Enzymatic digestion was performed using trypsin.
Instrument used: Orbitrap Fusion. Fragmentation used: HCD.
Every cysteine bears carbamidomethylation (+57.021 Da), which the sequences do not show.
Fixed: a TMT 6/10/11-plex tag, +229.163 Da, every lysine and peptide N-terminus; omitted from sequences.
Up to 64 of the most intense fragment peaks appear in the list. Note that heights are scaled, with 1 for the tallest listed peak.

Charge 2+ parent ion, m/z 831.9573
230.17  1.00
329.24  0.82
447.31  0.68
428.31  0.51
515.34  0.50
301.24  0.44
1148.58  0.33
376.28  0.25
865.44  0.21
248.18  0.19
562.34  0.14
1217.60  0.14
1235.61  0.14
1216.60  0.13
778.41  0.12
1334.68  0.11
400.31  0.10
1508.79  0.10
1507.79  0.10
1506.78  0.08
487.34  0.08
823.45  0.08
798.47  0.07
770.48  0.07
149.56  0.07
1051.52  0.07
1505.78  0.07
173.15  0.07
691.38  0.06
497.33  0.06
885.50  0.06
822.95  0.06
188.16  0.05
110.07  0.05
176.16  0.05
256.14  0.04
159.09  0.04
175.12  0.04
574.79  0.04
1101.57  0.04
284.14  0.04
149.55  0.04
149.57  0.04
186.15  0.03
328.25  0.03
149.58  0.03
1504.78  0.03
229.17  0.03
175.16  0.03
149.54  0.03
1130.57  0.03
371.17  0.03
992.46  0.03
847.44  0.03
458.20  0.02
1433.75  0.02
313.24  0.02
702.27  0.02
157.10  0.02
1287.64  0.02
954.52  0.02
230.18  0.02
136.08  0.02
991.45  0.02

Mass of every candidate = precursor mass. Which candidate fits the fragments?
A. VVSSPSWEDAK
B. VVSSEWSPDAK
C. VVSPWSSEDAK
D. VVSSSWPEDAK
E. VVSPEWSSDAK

Answer: C

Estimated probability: 0.99
Interpreted peaks:
230.17: tag ion
329.24: b1
447.31: y2
428.31: b2
515.34: b3
301.24: a1
1148.58: y8
376.28: y1
865.44: y6
562.34: y3
1217.60: y9-H2O
1235.61: y9
1216.60: b9
778.41: y5
1334.68: y10
400.31: a2
487.34: a3
823.45: precursor-NH3²⁺
798.47: b5
770.48: a5
1051.52: y7
691.38: y4
497.33: b3-H2O
885.50: b6
822.95: precursor-H2O²⁺
256.14: int. PW-CO
159.09: imm(W)
574.79: y8²⁺
1101.57: b8
284.14: int. PW
1130.57: y8-H2O
371.17: int. SPW
847.44: y6-H2O
458.20: int. SPWS
702.27: int. PWSSED
1287.64: b10
954.52: b7-H2O